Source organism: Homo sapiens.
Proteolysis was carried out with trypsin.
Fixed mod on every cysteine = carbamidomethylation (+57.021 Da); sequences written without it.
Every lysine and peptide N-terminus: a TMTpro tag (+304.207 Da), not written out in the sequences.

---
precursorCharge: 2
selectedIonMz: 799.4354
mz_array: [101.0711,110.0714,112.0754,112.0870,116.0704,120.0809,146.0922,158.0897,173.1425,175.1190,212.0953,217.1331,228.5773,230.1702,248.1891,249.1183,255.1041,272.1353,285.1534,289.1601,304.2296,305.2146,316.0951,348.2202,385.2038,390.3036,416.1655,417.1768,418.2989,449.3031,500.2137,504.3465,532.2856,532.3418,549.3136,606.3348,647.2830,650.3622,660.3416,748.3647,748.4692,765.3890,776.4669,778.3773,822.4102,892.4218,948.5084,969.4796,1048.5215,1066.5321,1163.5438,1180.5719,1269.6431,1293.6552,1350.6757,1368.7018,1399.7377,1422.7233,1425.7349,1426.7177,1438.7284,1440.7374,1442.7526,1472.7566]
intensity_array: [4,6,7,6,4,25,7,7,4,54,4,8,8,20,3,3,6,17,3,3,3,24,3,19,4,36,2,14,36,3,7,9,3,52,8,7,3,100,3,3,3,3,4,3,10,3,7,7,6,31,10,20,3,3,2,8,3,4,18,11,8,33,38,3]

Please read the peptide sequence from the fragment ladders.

Given a precursor m/z of 799.4354 and a charge of 2+, the neutral mass equals 1596.856 Da.

y series (read from the C-terminus; start 19.018, water plus a proton):
y1 175.1190: +156.1012 = R
y2 289.1601: +114.0411 = N
y4 549.3136: +260.1535 = a mass that would fit F + L/I
y5 650.3622: +101.0486 = T
y6 765.3890: +115.0268 = perhaps D
y7 822.4102: +57.0212 = G
y8 969.4796: +147.0694 = F
y9 1066.5321: +97.0525 = P
y10 1180.5719: +114.0398 = N
Remaining mass between the last y ion and MH+: 417.29 = L/I with the terminal +304.21

b ladder as read from the N-terminus, with a proton (1.007) as the base:
b1 418.2989: +417.2916 = L/I with the terminal +304.21
b2 532.3418: +114.0429 = N
b4 776.4669: +244.1251 = a mass that would fit F + P, or L/I + M
b6 948.5084: +172.0415 = a mass that would fit D + G

Result: LNPFG<115.0268>T<260.1535>NR, incomplete where a mass is shown. L is written for L/I.

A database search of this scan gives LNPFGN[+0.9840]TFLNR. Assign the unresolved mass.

- N[+0.9840]: calculated 115.027, observed 115.0268
- FL: calculated 260.152, observed 260.1535
Calculated mass 1596.858 Da; observed 1596.856 Da.

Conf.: very strong
Peak labels: 650.3622 y5 | 175.1190 y1 | 532.3418 b2 | 418.2989 b1 | 390.3036 a1 | 1066.5321 y9 | 120.0809 immonium F | 305.2146 tag ion | 1180.5719 y10 | 272.1353 y2-NH3 | 417.1768 int(PFGN[+0.9840]) | 822.4102 y7 | 1163.5438 y10-NH3 | 504.3465 a2 | 549.3136 y4 | 948.5084 b6 | 969.4796 y8 | 158.0897 y1-NH3 | 1048.5215 y9-H2O | 112.0870 immonium R-NH3 | 776.4669 b4 | 289.1601 y2 | 748.4692 a4 | 748.3647 y6-NH3 | 765.3890 y6 | 532.2856 y4-NH3